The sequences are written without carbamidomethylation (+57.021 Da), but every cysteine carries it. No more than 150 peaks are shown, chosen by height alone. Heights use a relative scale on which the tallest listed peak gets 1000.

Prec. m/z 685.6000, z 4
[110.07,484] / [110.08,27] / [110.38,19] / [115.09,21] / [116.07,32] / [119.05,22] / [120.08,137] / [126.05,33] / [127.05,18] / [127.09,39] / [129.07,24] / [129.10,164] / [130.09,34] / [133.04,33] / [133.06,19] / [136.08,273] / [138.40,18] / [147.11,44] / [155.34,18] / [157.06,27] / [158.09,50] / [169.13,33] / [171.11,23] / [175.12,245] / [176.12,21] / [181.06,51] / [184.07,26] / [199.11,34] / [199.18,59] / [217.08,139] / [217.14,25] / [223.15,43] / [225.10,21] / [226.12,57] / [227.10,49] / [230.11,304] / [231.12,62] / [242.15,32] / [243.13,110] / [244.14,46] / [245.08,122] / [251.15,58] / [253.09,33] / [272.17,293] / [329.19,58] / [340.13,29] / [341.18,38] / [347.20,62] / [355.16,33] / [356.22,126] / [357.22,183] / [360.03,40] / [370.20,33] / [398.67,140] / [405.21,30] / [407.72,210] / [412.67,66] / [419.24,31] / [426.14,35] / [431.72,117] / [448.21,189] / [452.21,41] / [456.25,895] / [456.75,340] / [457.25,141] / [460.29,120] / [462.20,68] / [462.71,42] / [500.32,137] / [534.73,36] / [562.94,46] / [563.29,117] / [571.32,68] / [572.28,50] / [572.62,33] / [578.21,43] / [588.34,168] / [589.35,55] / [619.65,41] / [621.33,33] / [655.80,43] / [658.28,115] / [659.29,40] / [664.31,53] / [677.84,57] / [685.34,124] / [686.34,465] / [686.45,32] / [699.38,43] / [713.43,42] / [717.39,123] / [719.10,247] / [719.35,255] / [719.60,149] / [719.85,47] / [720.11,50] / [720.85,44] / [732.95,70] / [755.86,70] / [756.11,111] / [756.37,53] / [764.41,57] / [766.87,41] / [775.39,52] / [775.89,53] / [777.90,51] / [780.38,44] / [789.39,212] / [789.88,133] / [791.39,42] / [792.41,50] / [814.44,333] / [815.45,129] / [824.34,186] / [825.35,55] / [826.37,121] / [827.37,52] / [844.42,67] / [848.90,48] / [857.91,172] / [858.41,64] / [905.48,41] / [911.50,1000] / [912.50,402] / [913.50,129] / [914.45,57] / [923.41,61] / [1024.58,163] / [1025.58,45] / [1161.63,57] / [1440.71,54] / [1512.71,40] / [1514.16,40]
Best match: CGPEKDHVYLQLHHLPPEQLATR at M+1
Confidence: highly likely
PTMs: only the fixed ones; Formula: C121H188N36O35S; Explained intensity: 54%; From protein: Succinate dehydrogenase [ubiquinone] flavoprotein subunit, mitochondrial (SDHA, P31040); Location: 357-379; Taxon: Homo sapiens; Neutral mass: 2738.371 Da (M+1 peak)
Annotation:
110.07 Imm-H
133.04 a1
136.08 Imm-Y
158.09 y1-NH3
175.12 y1
176.12 y1 iso1
199.11 internal-PE-CO
223.15 internal-LH-CO
225.10 internal-DH-CO
227.10 internal-PE
242.15 internal-LQ
251.15 internal-LH
253.09 internal-DH
329.19 y3-H2O
347.20 y3
355.16 internal-PEQ
405.21 internal-YLQ
407.72 y7^2
412.67 b7^2
426.14 b4-H2O
452.21 internal-PPEQ
456.25 y8^2
456.75 y8^2 iso1
457.25 y8^2 iso2
460.29 y4
462.20 b8^2
534.73 b9-H2O^2
571.32 y5-NH3
572.28 b14^3
572.62 b14^3 iso1
588.34 y5
589.35 y5 iso1
655.80 b11-NH3^2
664.31 b11^2
699.38 y6-H2O
717.39 y6
780.38 b13-H2O^2
789.39 b13^2
789.88 b13^2 iso1
814.44 y7
815.45 y7 iso1
824.34 b7
848.90 b14-H2O^2
857.91 b14^2
858.41 b14^2 iso1
911.50 y8
912.50 y8 iso1
913.50 y8 iso2
914.45 b15^2
923.41 b8
1024.58 y9
1025.58 y9 iso1
1161.63 y10

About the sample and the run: Organism: Homo sapiens. The method of fragmentation was HCD.